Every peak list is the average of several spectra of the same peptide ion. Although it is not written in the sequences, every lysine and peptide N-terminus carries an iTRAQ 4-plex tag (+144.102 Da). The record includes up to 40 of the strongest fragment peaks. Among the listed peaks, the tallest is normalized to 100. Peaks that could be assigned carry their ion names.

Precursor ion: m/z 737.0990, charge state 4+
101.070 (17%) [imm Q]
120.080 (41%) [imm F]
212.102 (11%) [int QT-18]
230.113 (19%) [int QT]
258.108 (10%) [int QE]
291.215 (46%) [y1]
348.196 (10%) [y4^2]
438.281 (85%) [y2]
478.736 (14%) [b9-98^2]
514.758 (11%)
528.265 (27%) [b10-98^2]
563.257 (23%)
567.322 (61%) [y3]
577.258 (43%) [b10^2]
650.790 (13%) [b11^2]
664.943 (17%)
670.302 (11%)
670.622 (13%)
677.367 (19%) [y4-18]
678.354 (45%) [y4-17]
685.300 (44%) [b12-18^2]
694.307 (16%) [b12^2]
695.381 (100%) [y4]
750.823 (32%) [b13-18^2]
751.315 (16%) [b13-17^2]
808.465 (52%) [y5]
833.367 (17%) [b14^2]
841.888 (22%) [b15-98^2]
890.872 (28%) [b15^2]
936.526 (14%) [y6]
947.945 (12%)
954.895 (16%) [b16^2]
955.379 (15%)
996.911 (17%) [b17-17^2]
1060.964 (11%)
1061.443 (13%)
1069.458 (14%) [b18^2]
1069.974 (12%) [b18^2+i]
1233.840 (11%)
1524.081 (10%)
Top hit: RAGAEGSS[+79.9663]NVFSMFDQTQIQEFK
Confidence: 0.50
Could also be: RAGAEGS[+79.9663]SNVFSMFDQTQIQEFK (0.50)
Protein match: Myosin regulatory light chain 11 (Myl11, P97457) | Organism: Mus musculus

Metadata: Organism: Mus musculus. Dissociation method: HCD.